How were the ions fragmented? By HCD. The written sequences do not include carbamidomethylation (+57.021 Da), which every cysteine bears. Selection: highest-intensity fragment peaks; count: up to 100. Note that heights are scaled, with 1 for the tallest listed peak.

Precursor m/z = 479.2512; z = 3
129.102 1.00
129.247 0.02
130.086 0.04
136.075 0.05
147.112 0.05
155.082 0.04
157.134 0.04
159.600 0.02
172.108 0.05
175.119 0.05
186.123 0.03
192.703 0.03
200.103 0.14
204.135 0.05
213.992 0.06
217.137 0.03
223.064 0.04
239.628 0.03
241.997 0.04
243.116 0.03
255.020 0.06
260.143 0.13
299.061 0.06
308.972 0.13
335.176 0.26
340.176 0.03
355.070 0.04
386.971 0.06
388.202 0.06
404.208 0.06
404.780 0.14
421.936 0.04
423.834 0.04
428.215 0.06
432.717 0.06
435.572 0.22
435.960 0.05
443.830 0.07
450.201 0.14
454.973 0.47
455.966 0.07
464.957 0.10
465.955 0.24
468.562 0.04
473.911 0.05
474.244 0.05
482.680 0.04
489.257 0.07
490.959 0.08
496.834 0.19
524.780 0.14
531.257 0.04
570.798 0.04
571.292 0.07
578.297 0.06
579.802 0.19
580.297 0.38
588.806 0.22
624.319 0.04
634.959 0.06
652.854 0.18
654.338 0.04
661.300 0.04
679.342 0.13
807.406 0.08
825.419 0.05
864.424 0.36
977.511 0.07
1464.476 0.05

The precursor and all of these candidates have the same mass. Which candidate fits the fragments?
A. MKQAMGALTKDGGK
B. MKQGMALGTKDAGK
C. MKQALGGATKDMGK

C, MKQALGGATKDMGK. Count of matched b and y ions: 9 for A, 7 for B and 18 for C.

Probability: 99%
Ion assignments: 147.112 y1 +K, 204.135 y2 +G, 335.176 y3 +M, 450.201 y4 +D, 578.297 y5 +K, 679.342 y6 +T, 340.176 y6(2+), 807.406 y8 +GA, 404.208 y8(2+), 864.424 y9 +G, 432.717 y9(2+), 977.511 y10 +L, 489.257 y10(2+), 524.780 y11(2+) +A, 588.806 y12(2+) +Q, 652.854 y13(2+) +K, 435.572 y13(3+), 260.143 b2 +MK, 388.202 b3 +Q, 129.102 y1-H2O, 130.086 y1-NH3, 186.123 y2-H2O, 579.802 y12-H2O(2+), 580.297 y12-NH3(2+), 243.116 b2-NH3